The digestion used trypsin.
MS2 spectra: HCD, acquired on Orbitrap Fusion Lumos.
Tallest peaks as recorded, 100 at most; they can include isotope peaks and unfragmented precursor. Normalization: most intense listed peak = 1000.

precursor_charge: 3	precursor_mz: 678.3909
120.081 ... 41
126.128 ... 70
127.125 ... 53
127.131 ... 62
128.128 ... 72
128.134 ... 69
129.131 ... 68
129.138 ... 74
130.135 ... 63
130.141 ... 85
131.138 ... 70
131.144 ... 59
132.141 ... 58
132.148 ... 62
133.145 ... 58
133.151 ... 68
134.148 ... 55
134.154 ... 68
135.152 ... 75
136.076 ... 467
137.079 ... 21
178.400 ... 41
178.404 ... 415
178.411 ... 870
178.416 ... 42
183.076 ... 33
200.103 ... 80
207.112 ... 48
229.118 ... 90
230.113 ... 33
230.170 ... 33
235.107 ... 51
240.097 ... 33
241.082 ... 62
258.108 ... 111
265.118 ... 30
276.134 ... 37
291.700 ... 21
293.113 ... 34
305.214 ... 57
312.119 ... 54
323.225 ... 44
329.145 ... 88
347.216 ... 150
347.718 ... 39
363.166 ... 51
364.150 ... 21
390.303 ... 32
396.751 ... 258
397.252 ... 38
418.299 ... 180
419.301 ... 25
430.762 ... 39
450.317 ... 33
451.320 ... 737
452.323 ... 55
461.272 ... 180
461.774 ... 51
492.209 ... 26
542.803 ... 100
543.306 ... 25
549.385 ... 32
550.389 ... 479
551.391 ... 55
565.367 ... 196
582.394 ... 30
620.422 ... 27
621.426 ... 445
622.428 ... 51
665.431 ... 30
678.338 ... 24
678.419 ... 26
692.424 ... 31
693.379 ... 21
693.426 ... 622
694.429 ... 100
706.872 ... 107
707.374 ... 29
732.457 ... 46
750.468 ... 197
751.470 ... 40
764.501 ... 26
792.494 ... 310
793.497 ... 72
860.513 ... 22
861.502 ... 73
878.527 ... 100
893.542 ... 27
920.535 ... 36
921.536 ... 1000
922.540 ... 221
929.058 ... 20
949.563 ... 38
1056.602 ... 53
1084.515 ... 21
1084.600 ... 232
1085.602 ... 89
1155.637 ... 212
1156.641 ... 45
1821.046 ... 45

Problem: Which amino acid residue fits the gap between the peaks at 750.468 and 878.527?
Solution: That is a gap of 128.059, so it matches glutamine (Q) (residue mass 128.059).

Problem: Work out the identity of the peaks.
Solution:
451.320,y1 +K(tmtpro)
550.389,y2 +V
621.426,y3 +A
750.468,y4 +E
878.527,y5 +Q
949.563,y6 +A
418.299,b1 +(tmtpro)-L
565.367,b2 +F
693.426,b3 +Q
792.494,b4 +V
921.536,b5 +E
1084.600,b6 +Y
1155.637,b7 +A
732.457,y4-18
860.513,y5-18
861.502,y5-17
430.762,y5-18^2+
390.303,a1
665.431,a3
764.501,a4
893.542,a5
1056.602,a6
200.103,int. AQ
207.112,int. YA-28
229.118,int. VE
230.113,int. QE-28
235.107,int. YA
240.097,int. QE-18
258.108,int. QE
265.118,int. EY-28
276.134,int. FQ
293.113,int. EY
329.145,int. AQE
363.166,int. YAQ
364.150,int. EYA
492.209,int. EYAQ
120.081,imm. F
136.076,imm. Y
305.214,intact tag
126.128,reporter ion
127.125,reporter ion
127.131,reporter ion
128.128,reporter ion
128.134,reporter ion
129.131,reporter ion
129.138,reporter ion
130.135,reporter ion
130.141,reporter ion
131.138,reporter ion
131.144,reporter ion
132.141,reporter ion
132.148,reporter ion
133.145,reporter ion
133.151,reporter ion
134.148,reporter ion
134.154,reporter ion
135.152,reporter ion
137.079,imm. Y isotope
419.301,b1 isotope
452.323,y1 isotope
551.391,y2 isotope
622.428,y3 isotope
694.429,b3 isotope
751.470,y4 isotope
793.497,b4 isotope
922.540,b5 isotope
1085.602,b6 isotope
1156.641,b7 isotope

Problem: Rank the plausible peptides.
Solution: {"(tmtpro)-LFQVEYAQEAVK(tmtpro)": "99%"}

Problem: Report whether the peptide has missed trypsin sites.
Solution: Zero.

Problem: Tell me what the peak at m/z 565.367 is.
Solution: The ion b2 gives the peak at m/z 565.367; it corresponds to the first 2 residues (LF), charge 1+.

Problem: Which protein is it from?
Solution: Proteasome subunit alpha-type 8 (PSMA8, Q8TAA3), residues 18 to 29; it is shared, with other genes numbering 1.